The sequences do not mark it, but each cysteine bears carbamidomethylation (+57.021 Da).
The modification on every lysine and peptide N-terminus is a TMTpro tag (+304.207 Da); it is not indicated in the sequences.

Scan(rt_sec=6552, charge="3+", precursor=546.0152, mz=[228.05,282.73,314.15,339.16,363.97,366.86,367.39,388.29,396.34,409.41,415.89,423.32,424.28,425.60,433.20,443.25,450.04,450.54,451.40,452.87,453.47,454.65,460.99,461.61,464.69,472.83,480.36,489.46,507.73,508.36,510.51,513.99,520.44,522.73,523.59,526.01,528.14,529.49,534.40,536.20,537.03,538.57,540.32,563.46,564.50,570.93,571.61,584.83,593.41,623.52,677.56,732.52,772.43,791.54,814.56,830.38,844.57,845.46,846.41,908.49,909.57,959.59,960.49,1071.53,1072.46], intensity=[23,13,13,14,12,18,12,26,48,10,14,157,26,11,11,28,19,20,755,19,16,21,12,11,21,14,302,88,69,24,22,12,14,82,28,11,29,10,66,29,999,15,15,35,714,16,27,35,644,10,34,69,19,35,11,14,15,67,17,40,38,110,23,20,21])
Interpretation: LQDAINILK [0.80]
Fragment annotation:
396.34 → y4(2+)
423.32 → b5(2+)
451.40 → y1
480.36 → b6(2+)
537.03 → b7(2+)
564.50 → y2
593.41 → b8(2+)
677.56 → y3
732.52 → b4
791.54 → y4
845.46 → b5
846.41 → b5+i
959.59 → b6
960.49 → b6+i

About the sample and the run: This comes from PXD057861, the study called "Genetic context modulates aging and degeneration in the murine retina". The sample originates from Mus musculus. Sample details: material: retina; mixed conditions: nine mouse strains at 4, 12 and 18 months, both sexes, plus pooled carrier channel. For digestion, trypsin was used. Instrument and fragmentation method: Orbitrap Eclipse, CID. Low-resolution MS/MS; allow 0.5 m/z on fragment masses.